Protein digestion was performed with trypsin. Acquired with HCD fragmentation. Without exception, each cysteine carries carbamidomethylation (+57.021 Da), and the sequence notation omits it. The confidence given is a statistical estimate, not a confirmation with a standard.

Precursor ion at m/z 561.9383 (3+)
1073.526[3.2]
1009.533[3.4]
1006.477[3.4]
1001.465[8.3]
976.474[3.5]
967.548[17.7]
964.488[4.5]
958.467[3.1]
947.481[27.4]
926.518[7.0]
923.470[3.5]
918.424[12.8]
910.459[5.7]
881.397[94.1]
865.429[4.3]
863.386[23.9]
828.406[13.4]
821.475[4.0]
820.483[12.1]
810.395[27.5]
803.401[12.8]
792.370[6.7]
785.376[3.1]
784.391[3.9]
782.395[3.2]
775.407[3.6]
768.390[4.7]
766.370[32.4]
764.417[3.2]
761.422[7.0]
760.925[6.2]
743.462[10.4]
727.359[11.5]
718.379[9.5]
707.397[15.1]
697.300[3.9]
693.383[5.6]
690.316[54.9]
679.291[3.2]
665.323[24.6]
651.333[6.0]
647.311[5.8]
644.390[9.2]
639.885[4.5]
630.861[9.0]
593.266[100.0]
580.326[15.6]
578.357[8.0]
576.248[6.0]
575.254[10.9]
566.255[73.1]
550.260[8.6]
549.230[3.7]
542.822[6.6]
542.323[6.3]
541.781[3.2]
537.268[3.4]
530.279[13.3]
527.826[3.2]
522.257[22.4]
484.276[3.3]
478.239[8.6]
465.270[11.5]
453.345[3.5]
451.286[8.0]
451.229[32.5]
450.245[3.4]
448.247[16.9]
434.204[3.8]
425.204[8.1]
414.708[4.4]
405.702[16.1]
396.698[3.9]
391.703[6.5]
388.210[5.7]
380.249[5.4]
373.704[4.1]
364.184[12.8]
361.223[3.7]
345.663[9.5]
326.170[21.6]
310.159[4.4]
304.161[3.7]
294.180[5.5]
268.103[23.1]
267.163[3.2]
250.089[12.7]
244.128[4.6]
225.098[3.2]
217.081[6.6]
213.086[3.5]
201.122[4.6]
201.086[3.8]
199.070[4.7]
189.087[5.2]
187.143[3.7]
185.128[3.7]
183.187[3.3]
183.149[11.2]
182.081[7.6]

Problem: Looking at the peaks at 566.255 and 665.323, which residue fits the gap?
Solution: The step is 99.068; valine (V) has residue mass 99.068 and matches it.

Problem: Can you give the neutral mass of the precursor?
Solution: 1682.793 Da, from (m/z − 1.00728) × 3.

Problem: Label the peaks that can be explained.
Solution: [(304.161, "y2"), (451.229, "y3"), (566.255, "y4"), (665.323, "y5"), (766.370, "y6"), (881.397, "y7"), (268.103, "b2"), (478.239, "b4"), (593.266, "b5"), (690.316, "b6"), (345.663, "b6++"), (803.401, "b7"), (918.424, "b8"), (434.204, "y3-NH3"), (549.230, "y4-NH3"), (647.311, "y5-H2O"), (863.386, "y7-H2O"), (976.474, "y8-H2O"), (1073.526, "y9-H2O"), (537.268, "y9-H2O++"), (575.254, "b5-H2O"), (1001.465, "b9-H2O"), (450.245, "a4"), (775.407, "a7"), (189.087, "int DT-CO"), (199.070, "int DT-H2O"), (201.122, "int TV"), (213.086, "int DP"), (217.081, "int DT"), (326.170, "int PLD"), (651.333, "int PLDPID")]

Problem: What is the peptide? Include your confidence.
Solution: [Carbamyl]-SHPLDPIDTVDFER
How sure: 0.99